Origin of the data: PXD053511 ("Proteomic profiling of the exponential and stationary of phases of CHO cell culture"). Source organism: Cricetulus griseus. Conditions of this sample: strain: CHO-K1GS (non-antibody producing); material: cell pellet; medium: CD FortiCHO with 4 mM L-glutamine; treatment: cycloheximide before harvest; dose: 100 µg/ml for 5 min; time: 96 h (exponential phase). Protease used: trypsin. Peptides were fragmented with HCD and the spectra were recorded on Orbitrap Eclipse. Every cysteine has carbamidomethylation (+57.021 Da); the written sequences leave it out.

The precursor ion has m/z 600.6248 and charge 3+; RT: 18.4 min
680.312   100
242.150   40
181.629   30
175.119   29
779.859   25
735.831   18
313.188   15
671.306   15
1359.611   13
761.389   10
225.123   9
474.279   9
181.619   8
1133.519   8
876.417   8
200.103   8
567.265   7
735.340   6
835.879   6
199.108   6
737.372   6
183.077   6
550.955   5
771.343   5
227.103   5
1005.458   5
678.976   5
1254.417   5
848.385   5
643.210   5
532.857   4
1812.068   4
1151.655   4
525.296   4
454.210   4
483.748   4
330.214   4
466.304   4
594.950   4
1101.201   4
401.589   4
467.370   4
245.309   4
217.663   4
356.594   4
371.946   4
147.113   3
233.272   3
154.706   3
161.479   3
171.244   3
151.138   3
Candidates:
1) LQAQPEGAEDGTEGGGKR (0.99)
PTMs: none
Formula: C72H118N24O30
Theoretical neutral mass: 1798.8446 Da
Bonds covered: 9 of 17
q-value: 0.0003
From protein: tRNA (cytosine(34)-C(5))-methyltransferase (Nsun2, A0A8C2LF44)
Position in protein: 10-27
Taxon: Cricetulus griseus
Precursor neutral mass: 1798.853 Da
Order not shown by the fragments: L1-Q2, P5-E6, G7-A8, G11-E13, G14-K17
Fragment annotation:
175.119  y1
474.279  y5
761.389  y8
876.417  y9
1005.458  y10
1133.519  y12
567.265  y12++
1359.611  y14
680.312  y14++
779.859  y16++
242.150  b2
313.188  b3
671.306  y14-H2O++
735.340  y15-H2O++
735.831  y15-NH3++
771.343  y16-NH3++
225.123  b2-NH3
594.950  precursor-NH3+++
199.108  int. PE-CO
200.103  int. QA
227.103  int. PE